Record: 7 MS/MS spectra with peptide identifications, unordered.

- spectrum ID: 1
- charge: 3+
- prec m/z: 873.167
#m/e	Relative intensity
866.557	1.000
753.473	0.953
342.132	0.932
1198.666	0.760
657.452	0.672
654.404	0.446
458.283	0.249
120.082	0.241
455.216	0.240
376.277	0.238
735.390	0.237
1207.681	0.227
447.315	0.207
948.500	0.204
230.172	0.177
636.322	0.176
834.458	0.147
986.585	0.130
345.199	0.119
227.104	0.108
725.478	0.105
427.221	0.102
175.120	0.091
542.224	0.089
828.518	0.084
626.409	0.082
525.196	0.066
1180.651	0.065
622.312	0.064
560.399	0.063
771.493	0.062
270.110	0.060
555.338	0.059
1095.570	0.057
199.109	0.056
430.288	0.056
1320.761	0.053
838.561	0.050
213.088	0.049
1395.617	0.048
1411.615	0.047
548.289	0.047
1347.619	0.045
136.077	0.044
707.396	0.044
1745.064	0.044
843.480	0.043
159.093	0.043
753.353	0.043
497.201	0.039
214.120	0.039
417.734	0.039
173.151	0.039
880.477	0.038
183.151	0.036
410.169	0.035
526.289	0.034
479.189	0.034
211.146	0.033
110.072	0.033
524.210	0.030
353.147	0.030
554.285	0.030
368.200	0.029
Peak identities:
* 376.277 = y1
* 447.315 = y2
* 560.399 = y3
* 657.452 = y4
* 771.493 = y5
* 828.518 = y6
* 986.585 = y8
* 1198.666 = y10
* 345.199 = b1
* 458.283 = b2
* 555.338 = b3
* 654.404 = b4
* 753.473 = b5
* 866.557 = b6
* 1207.681 = b9
* 1320.761 = b10
* 1180.651 = y10-H2O
* 430.288 = a2
* 626.409 = a4
* 725.478 = a5
* 838.561 = a6
* 183.151 = int. LP-CO
* 199.109 = int. PE-CO
* 211.146 = int. LP
* 213.088 = int. PD
* 227.104 = int. PE
* 270.110 = int. PDG
* 342.132 = int. PED
* 455.216 = int. LPED
* 542.224 = int. PDGTGN
* 554.285 = int. PEDLV
* 230.172 = tag ion
Ranking:
#1 [+229.1629]-DLPVVLPEDLVPDGTGNPLAK[+229.1629]	99%

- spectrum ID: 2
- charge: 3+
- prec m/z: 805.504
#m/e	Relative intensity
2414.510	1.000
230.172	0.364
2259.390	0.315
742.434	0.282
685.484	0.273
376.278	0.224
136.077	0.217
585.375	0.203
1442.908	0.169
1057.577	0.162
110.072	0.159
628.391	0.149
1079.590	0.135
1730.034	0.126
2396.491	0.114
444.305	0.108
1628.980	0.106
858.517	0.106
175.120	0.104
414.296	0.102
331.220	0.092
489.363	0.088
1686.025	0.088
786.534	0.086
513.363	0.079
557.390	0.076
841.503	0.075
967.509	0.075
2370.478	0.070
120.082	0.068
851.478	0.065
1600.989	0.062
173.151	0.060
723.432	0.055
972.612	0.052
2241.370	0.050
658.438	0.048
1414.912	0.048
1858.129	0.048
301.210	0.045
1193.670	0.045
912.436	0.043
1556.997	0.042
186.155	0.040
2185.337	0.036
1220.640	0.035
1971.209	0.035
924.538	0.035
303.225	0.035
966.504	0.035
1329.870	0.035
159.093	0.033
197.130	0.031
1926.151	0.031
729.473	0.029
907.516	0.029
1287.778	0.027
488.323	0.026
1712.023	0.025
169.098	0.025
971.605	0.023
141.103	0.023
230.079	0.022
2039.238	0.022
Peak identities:
* 376.278 = y1
* 489.363 = y2
* 685.484 = y4
* 786.534 = y5
* 972.612 = y6
* 1329.870 = y7
* 1556.997 = y9
* 1858.129 = y12
* 1971.209 = y13
* 331.220 = b1
* 444.305 = b2
* 557.390 = b3
* 658.438 = b4
* 729.473 = b5
* 858.517 = b6
* 971.605 = b7
* 1442.908 = b9
* 1628.980 = b10
* 1730.034 = b11
* 1926.151 = b13
* 2039.238 = b14
* 1712.023 = b11-H2O
* 303.225 = a1
* 1414.912 = a9
* 1600.989 = a10
* 2414.510 = precursor
* 159.093 = Imm-W
* 230.172 = tag ion
Ranking:
#1 [+229.1629]-TLLTAEINK[+229.1629]WTPVIK[+229.1629]	99%

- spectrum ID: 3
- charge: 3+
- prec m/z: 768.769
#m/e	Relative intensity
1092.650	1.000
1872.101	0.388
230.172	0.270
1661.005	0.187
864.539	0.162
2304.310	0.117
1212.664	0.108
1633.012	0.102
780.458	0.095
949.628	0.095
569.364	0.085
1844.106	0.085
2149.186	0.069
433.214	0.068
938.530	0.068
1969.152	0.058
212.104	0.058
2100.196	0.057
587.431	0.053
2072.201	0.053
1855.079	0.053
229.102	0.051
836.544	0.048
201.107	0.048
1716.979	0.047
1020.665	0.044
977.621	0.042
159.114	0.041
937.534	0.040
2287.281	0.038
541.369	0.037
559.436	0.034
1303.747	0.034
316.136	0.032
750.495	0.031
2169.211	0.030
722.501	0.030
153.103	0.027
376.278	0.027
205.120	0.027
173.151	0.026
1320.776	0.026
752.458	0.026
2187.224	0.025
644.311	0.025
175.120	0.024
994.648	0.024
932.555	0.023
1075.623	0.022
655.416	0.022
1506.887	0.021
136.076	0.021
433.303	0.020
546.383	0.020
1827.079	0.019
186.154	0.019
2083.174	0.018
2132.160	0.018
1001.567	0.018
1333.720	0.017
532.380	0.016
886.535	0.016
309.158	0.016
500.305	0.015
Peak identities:
* 205.120 = y2
* 433.214 = y4
* 644.311 = y6
* 1001.567 = y7
* 1212.664 = y9
* 587.431 = b1
* 750.495 = b2
* 864.539 = b3
* 977.621 = b4
* 1092.650 = b5
* 1303.747 = b7
* 1661.005 = b8
* 1872.101 = b10
* 1969.152 = b11
* 2100.196 = b12
* 2187.224 = b13
* 1075.623 = b5-NH3
* 1855.079 = b10-NH3
* 2083.174 = b12-NH3
* 2169.211 = b13-H2O
* 559.436 = a1
* 722.501 = a2
* 836.544 = a3
* 949.628 = a4
* 1633.012 = a8
* 1844.106 = a10
* 2072.201 = a12
* 2304.310 = precursor
* 201.107 = int. PM-CO
* 212.104 = int. PN
* 229.102 = int. PM
* 309.158 = int. PNP
* 316.136 = int. PMS
* 569.364 = int. PNK[+229.1629]
* 780.458 = int. PNK[+229.1629]PN
* 136.076 = Imm-Y
* 230.172 = tag ion
Ranking:
#1 [+229.1629]-K[+229.1629]YNLDPNK[+229.1629]PNPMSV	99%

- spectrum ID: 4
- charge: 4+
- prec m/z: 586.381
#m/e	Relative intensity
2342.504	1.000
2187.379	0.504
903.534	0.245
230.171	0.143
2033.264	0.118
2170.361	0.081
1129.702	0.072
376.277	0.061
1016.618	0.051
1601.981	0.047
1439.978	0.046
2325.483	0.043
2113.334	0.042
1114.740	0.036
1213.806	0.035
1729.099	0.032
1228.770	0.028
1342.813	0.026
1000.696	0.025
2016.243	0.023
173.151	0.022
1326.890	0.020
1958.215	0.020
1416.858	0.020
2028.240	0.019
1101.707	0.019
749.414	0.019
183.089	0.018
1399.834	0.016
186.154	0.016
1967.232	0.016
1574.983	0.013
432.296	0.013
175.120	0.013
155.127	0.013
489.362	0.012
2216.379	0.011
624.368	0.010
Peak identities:
* 376.277 = y1
* 489.362 = y2
* 1000.696 = y5
* 1114.740 = y6
* 1213.806 = y7
* 1326.890 = y8
* 1439.978 = y9
* 903.534 = b5
* 1016.618 = b6
* 1129.702 = b7
* 1228.770 = b8
* 1342.813 = b9
* 1399.834 = b10
* 1967.232 = b13
* 1101.707 = a7
* 2342.504 = precursor
* 230.171 = tag ion
Ranking:
#1 [+229.1629]-SGK[+229.1629]GDIIVNGK[+229.1629]PIK[+229.1629]	99%

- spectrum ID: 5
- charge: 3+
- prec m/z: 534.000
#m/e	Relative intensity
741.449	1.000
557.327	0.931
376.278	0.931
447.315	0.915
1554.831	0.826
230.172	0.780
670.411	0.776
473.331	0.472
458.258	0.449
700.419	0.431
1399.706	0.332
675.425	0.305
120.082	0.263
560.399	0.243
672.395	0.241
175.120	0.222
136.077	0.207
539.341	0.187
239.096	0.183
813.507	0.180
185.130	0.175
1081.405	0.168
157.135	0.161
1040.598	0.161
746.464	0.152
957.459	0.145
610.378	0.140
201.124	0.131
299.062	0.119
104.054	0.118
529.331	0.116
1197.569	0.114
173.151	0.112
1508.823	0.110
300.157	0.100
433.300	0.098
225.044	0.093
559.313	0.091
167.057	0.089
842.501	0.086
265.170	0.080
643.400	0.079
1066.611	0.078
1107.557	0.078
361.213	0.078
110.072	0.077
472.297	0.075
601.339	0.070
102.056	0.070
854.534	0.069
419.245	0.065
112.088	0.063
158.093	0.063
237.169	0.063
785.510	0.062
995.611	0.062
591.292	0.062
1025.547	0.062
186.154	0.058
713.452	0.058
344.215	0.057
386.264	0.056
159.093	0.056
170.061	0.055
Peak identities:
* 376.278 = y1
* 447.315 = y2
* 560.399 = y3
* 675.425 = y4
* 746.464 = y5
* 344.215 = b1
* 458.258 = b2
* 557.327 = b3
* 670.411 = b4
* 741.449 = b5
* 854.534 = b6
* 1040.598 = b8
* 529.331 = a3
* 713.452 = a5
* 157.135 = int. LA-CO
* 185.130 = int. LA
* 300.157 = int. LAD
* 230.172 = tag ion
Ranking:
#1 [+229.1629]-NNVLALADLAK[+229.1629]	99%

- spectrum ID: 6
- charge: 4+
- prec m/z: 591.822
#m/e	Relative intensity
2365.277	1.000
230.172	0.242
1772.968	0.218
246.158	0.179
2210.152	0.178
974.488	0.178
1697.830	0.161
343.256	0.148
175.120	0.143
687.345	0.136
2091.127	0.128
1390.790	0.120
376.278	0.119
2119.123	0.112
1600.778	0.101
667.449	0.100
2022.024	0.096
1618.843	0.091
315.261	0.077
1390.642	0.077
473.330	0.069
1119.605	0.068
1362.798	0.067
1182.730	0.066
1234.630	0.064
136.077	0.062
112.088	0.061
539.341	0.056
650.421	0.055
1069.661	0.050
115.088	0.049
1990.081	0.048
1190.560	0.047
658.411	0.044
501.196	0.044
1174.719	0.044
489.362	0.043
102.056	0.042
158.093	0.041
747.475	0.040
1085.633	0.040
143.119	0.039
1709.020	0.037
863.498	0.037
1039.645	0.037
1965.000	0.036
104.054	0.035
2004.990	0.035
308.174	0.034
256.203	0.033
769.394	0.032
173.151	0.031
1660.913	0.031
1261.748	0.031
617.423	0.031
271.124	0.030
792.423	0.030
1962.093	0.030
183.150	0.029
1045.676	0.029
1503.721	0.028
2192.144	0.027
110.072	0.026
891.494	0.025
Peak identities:
* 175.120 = y1
* 246.158 = y2
* 687.345 = y6
* 974.488 = y8
* 1190.560 = y10
* 1390.642 = y12
* 1503.721 = y13
* 1600.778 = y14
* 1697.830 = y15
* 2022.024 = y18
* 343.256 = b1
* 667.449 = b4
* 1045.676 = b8
* 1174.719 = b9
* 1261.748 = b10
* 1390.790 = b11
* 1990.081 = b16
* 2119.123 = b17
* 158.093 = y1-NH3
* 2004.990 = y18-NH3
* 650.421 = b4-NH3
* 747.475 = b5-NH3
* 1660.913 = b13-NH3
* 315.261 = a1
* 1362.798 = a11
* 1962.093 = a16
* 2091.127 = a17
* 102.056 = Imm-E
* 104.054 = Imm-M
* 112.088 = Imm-R-NH3
* 230.172 = tag ion
Ranking:
#1 [+229.1629]-IPARPPIAESEMRPTNEAR	99%

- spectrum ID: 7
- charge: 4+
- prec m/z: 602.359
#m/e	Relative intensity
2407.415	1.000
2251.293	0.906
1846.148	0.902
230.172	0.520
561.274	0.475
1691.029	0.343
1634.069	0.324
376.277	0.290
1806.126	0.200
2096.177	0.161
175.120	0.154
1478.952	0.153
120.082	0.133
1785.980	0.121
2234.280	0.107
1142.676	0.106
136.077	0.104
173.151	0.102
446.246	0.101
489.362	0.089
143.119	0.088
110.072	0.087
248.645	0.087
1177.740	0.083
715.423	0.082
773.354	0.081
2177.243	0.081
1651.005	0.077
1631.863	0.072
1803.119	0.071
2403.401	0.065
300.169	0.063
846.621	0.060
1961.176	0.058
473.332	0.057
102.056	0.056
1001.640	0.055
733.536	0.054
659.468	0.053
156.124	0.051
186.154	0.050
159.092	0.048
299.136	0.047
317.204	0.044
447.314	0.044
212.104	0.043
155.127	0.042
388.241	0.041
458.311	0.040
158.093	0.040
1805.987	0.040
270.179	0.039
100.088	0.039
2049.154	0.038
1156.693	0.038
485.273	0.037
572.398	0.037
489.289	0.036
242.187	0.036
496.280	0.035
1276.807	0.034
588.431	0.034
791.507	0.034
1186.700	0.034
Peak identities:
* 376.277 = y1
* 733.536 = y2
* 846.621 = y3
* 1177.740 = y6
* 1276.807 = y7
* 1634.069 = y8
* 1846.148 = y10
* 1961.176 = y11
* 446.246 = b2
* 561.274 = b3
* 773.354 = b5
* 102.056 = Imm-E
* 230.172 = tag ion
Ranking:
#1 [+229.1629]-TDDPDK[+229.1629]VMAELK[+229.1629]K[+229.1629]	99%

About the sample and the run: The specimen is from Cupriavidus necator H16. The study examines how Cupriavidus necator H16 responds to nitrogen limitation, which induces PHA bioplastic production. Cells were grown 48 h in minimal gluconate medium with full or limited ammonium. They were compared by expression proteomics and by TMT-labelled thermal proteome profiling of intact cells across a heat gradient. Proteolysis: trypsin. The peptides were measured on Q Exactive. Fragment m/z values are singly charged equivalents where a charge could be assigned, and as recorded otherwise.